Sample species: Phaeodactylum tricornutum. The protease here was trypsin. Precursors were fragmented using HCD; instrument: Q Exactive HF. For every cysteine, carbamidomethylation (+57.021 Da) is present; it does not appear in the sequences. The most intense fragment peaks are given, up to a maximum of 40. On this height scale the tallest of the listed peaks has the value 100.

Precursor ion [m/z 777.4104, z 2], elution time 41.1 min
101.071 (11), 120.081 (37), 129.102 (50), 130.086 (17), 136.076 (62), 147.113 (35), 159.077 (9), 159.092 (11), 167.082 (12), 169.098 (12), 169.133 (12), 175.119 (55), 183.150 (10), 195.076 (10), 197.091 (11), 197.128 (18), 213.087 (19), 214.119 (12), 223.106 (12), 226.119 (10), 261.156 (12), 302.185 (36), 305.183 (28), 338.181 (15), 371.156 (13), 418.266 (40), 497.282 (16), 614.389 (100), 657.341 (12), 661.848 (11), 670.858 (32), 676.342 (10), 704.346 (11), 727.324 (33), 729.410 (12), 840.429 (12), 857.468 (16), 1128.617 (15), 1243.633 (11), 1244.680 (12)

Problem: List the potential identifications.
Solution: VNPDGTIQDPVLGTK
Match probability: 0.99

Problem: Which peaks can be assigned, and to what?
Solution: [(101.071, "imm. Q"), (129.102, "y1-H2O"), (130.086, "y1-NH3"), (147.113, "y1"), (197.091, "b2-NH3"), (214.119, "b2"), (305.183, "y3"), (371.156, "int PDGT"), (418.266, "y4"), (614.389, "y6"), (661.848, "y13-H2O++"), (670.858, "y13++"), (729.410, "y7"), (857.468, "y8"), (1128.617, "y11"), (1243.633, "y12")]

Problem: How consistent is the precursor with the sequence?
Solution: With a calculated m/z of 777.4121, the error comes to -2.2 ppm.

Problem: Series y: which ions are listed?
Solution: y1, y3, y4, y6, y7, y8, y11, y12 and y13.

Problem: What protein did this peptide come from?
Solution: Rieske domain-containing protein (PTTT1_LOCUS2448, A0A8J9X0V7), residues 55 to 69.